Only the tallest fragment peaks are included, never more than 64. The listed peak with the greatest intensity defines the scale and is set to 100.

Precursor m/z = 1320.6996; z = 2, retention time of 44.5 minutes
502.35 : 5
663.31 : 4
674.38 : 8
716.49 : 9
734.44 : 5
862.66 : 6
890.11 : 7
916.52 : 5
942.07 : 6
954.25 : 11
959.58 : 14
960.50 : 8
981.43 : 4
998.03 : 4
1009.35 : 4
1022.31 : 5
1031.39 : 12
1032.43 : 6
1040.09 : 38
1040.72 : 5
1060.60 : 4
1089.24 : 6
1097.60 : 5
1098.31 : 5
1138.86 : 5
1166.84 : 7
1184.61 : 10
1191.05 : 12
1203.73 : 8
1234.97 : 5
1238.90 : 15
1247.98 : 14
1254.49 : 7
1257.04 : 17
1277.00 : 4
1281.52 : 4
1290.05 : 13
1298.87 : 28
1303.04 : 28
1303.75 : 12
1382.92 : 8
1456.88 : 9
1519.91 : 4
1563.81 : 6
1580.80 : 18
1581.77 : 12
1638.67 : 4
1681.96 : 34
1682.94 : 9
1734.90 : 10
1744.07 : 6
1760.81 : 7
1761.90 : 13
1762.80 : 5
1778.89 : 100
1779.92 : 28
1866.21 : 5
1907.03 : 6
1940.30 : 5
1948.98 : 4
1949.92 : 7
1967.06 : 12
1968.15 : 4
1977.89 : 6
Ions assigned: y6 674.38, y11 1184.61, y13 +PT 1382.92, y15 +PT 1580.80, y16 +T 1681.96, y17 +P 1778.89, y18 +K 1907.03, y18²⁺ 954.25, y20²⁺ +TA 1040.09, y21²⁺ +D 1097.60, y23²⁺ +LV 1203.73, b6 663.31, b7 +A 734.44, b10 +KPT 1060.60, b14 1456.88, b18 1866.21, b19 +T 1967.06, b23²⁺ 1191.05, b24²⁺ +N 1247.98, y15-NH3 1563.81, y20-H2O²⁺ 1031.39, b7-H2O 716.49, b19-H2O 1948.98, b19-NH3 1949.92, b9 or y9 959.58, b17-NH3 or y17-NH3 1761.90, y15+i 1581.77, y16+i 1682.94, y17+i 1779.92, b19+i 1968.15
Sequences that fit: {"AYLVDTAKPTPTPTPKPSTPTTNNK": 0.99}
PTMs: none
Error: +1.5 ppm
Intensity explained: 62%
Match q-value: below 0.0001
From protein: Bifunctional autolysin (atl, A0A0H3K7X7)
Organism: Staphylococcus aureus
Neutral mass: 2639.385 Da
Order not shown by the fragments: A1-Y2, L3-V4, P11-T12, P13-T14, P15-S18, P20-N23

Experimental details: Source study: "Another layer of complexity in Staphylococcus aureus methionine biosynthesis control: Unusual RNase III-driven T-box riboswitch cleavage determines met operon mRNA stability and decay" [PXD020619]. In terms of species, the sample is from Staphylococcus aureus subsp. aureus str. Newman. Conditions of this sample: strain: Newman; material: cells; medium: chemically defined medium without methionine; treatment: methionine addition after methionine deprivation; dose: 10 mM methionine; time: 240 min after methionine addition; method: Orbitrap Elite, label-free. Peptides were produced with trypsin as the protease. The experiment used CID for fragmentation. The fragment scans are low resolution (about ±0.5 m/z).